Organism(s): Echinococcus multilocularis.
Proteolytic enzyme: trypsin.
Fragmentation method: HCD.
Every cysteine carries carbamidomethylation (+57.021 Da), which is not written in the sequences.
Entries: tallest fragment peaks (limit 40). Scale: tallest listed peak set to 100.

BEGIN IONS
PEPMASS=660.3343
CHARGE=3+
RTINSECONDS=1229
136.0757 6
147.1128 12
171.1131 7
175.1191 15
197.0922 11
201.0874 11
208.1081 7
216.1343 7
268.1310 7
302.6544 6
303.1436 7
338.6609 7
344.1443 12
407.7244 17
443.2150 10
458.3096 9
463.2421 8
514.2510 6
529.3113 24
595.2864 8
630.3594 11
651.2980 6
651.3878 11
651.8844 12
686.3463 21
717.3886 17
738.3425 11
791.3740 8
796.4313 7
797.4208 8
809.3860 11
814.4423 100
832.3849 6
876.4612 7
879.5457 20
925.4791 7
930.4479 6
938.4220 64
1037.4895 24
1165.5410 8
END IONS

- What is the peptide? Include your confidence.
  #1 [Acetyl]-TAEVAHSAEVQPSTPERK (99%)

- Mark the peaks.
  147.1128 y1+; 171.1131 internal VA; 197.0922 b2-H2O+; 201.0874 internal AE; 344.1443 b3+; 407.7244 y7++; 443.2150 b4+; 463.2421 y8-NH3++; 514.2510 b5+; 529.3113 y4+; 630.3594 y5+; 717.3886 y6+; 738.3425 b7+; 791.3740 b8-H2O+; 796.4313 y7-H2O+; 797.4208 y7-NH3+; 809.3860 b8+; 814.4423 y7+; 925.4791 y8-NH3+; 938.4220 b9+; 1037.4895 b10+; 1165.5410 b11+

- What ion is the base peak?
  The ion at m/z 814.4423 is y7+, corresponding to the last 7 residues (PSTPERK), charge 1+.

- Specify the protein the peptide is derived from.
  Nuclease sensitive element binding protein (EmuJ_000490500, A0A068Y5S9), residues 2 to 19.